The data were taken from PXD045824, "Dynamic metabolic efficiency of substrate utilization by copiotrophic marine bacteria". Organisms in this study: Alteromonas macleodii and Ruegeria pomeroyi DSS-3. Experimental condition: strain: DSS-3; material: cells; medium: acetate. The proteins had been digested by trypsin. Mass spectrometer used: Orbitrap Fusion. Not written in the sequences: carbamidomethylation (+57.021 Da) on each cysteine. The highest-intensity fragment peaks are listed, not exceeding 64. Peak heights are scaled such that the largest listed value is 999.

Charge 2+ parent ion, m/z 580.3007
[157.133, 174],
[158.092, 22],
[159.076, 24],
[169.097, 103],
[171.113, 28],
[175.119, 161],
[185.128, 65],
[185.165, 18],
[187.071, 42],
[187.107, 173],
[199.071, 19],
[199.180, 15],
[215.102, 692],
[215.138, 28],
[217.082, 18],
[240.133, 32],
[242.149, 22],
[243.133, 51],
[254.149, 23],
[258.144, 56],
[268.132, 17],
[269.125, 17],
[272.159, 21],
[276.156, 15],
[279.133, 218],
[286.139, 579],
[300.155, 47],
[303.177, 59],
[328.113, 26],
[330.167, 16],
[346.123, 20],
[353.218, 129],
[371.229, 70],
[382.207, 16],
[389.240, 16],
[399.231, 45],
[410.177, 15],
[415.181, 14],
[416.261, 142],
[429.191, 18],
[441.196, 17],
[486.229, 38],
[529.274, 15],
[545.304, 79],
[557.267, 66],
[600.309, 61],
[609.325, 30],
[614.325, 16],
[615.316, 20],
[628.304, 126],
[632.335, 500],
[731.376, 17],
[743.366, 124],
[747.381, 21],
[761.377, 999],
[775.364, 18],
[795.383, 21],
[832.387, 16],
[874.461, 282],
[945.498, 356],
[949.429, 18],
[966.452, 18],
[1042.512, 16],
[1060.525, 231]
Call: VDAIESELQR, 99%
Modified residues: none
Molecular formula: C48H82N14O19
Bond coverage: 9 of 9
Neutral mass: 1158.587 Da
Peak labels:
157.133  int. AI-CO
158.092  y1-NH3
159.076  int. DA-CO
175.119  y1
185.128  int. AI
187.071  int. DA
187.107  a2
199.071  int. ES-H2O
215.102  b2
215.138  int. IE-CO
217.082  int. ES
242.149  int. LQ
243.133  int. IE
258.144  a3
268.132  b3-H2O
286.139  b3
300.155  int. DAI
303.177  y2
328.113  int. ESE-H2O
330.167  int. IES
346.123  int. ESE
416.261  y3
545.304  y4
614.325  y5-H2O
632.335  y5
743.366  y6-H2O
761.377  y6
874.461  y7
945.498  y8
1042.512  y9-H2O
1060.525  y9